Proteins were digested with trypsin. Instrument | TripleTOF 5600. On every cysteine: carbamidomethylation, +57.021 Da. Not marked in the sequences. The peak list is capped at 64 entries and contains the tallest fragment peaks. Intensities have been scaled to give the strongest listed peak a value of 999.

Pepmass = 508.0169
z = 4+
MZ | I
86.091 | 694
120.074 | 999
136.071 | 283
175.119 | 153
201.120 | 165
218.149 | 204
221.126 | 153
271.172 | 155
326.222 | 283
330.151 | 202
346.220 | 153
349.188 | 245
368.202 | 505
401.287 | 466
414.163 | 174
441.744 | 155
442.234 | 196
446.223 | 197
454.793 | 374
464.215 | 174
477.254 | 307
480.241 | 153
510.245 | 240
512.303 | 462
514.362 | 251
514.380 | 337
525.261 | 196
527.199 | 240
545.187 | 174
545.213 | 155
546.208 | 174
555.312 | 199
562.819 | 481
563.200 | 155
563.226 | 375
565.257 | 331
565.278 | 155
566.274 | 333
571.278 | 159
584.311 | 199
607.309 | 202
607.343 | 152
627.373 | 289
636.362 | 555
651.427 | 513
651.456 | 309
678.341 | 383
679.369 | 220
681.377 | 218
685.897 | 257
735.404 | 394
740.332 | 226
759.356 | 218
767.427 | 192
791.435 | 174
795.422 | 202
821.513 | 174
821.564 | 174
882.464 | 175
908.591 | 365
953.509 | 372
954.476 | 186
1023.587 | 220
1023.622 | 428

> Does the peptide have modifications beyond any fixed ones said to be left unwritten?
No.

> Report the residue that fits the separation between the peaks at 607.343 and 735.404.
The spacing comes out at 128.061. That corresponds to glutamine (Q), residue mass 128.059.

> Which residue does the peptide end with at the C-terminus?
Lysine [K].

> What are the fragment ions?
y2-NH3	201.12
y2	218.15
y3	349.19
b6++	368.20
internal LAEQ	442.23
y4	464.22
b8++	477.25
y9-H2O++	480.24
y5	565.26
b5	607.34
y6	678.34
b6	735.40
y7	791.44
b7	882.46
b8	953.51

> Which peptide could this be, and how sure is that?
RHLAEQFAVGEIITDMAK
ID confidence: 0.99